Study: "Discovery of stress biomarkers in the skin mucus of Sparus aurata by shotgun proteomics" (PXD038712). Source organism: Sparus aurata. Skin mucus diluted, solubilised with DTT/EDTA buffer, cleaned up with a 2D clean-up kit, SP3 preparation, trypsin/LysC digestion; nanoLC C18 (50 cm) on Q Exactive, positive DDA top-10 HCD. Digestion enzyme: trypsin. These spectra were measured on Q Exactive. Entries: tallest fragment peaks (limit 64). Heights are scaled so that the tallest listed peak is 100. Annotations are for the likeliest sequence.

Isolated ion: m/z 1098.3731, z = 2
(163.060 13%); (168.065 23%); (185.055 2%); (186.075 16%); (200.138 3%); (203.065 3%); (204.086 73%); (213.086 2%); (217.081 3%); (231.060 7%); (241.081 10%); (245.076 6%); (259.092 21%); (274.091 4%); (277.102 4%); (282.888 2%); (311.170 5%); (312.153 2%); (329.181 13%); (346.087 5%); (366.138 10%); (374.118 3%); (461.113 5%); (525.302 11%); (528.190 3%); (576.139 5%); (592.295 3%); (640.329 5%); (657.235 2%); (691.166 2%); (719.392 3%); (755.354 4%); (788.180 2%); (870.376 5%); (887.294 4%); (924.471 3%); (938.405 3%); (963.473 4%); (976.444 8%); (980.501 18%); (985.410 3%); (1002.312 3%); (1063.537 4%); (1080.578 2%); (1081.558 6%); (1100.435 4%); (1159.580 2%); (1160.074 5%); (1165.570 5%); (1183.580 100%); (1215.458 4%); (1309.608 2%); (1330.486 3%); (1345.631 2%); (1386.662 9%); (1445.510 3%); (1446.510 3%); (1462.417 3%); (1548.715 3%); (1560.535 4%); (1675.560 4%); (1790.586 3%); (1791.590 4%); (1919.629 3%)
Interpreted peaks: y2-H2O 259.092 | b3 329.181 | b5 525.302 | internal DDD 346.087 | b3-H2O 311.170 | b6 640.329 | internal DDDD 461.113 | b8 870.376 | b14 1560.535 | y2 277.102 | b11 1215.458 | b16-NH3(2+) 887.294 | b7 755.354 | b15 1675.560 | b10 1100.435 | b16 iso1 1791.590 | b12 1330.486 | b2 200.138 | b16 1790.586 | internal DEE 374.118 | b17 1919.629 | b13 iso1 1446.510 | b9 985.410 | b13 1445.510 | b3-NH3 312.153 | b12-NH3(2+) 657.235
Sequence: KAEPVDDDDDDDDDDDEEE
Match confidence: 99%
Modifications: none; Calculated mass: 2194.7306 Da; Mass error: +0.5 ppm; Matched intensity: 26%; Taxon: Sparus aurata; Termini: one end was not made by the enzyme